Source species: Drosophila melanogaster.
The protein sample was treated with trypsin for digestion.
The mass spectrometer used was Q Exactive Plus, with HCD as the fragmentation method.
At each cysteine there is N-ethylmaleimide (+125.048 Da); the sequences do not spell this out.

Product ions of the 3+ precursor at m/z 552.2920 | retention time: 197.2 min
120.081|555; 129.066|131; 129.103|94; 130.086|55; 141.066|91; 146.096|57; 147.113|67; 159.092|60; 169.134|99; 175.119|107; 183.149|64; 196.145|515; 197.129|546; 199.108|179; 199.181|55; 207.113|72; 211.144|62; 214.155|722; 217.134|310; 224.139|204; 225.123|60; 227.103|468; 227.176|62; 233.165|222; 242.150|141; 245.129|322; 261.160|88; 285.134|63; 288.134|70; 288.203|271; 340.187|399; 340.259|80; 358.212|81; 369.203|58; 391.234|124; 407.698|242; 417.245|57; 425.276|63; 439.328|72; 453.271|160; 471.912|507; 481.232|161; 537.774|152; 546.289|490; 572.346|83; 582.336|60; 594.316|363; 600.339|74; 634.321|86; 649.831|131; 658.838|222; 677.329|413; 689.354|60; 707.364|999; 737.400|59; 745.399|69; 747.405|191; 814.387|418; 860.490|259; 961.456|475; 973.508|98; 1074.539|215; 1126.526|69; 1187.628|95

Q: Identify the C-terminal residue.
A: Arginine, R.

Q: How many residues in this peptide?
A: Residue count: 13.

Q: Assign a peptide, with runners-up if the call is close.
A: QLPELLFHMEELR
Confidence: 99%

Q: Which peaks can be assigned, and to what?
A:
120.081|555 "immonium F"; 129.066|131 "n/a"; 129.103|94 "n/a"; 130.086|55 "n/a"; 141.066|91 "n/a"; 146.096|57 "n/a"; 147.113|67 "n/a"; 159.092|60 "n/a"; 169.134|99 "n/a"; 175.119|107 "y1"; 183.149|64 "internal-LP-CO"; 196.145|515 "n/a"; 197.129|546 "n/a"; 199.108|179 "internal-PE-CO"; 199.181|55 "internal-LL-CO"; 207.113|72 "n/a"; 211.144|62 "internal-LP"; 214.155|722 "a2"; 217.134|310 "n/a"; 224.139|204 "b2-H2O"; 225.123|60 "b2-NH3"; 227.103|468 "internal-PE"; 227.176|62 "internal-LL"; 233.165|222 "internal-LF-CO"; 242.150|141 "b2"; 245.129|322 "n/a"; 261.160|88 "internal-LF"; 285.134|63 "internal-FH"; 288.134|70 "n/a"; 288.203|271 "y2"; 340.187|399 "internal-LPE"; 340.259|80 "n/a"; 358.212|81 "n/a"; 369.203|58 "n/a"; 391.234|124 "n/a"; 407.698|242 "y6++"; 417.245|57 "y3"; 425.276|63 "n/a"; 439.328|72 "n/a"; 453.271|160 "internal-LPEL"; 471.912|507 "y11+++"; 481.232|161 "y7++"; 537.774|152 "y8++"; 546.289|490 "y4"; 572.346|83 "n/a"; 582.336|60 "n/a"; 594.316|363 "y9++"; 600.339|74 "internal-PELLF"; 634.321|86 "n/a"; 649.831|131 "y10-H2O++"; 658.838|222 "y10++"; 677.329|413 "y5"; 689.354|60 "n/a"; 707.364|999 "y11++"; 737.400|59 "internal-PELLFH"; 745.399|69 "n/a"; 747.405|191 "n/a"; 814.387|418 "y6"; 860.490|259 "n/a"; 961.456|475 "y7"; 973.508|98 "n/a"; 1074.539|215 "y8"; 1126.526|69 "n/a"; 1187.628|95 "y9"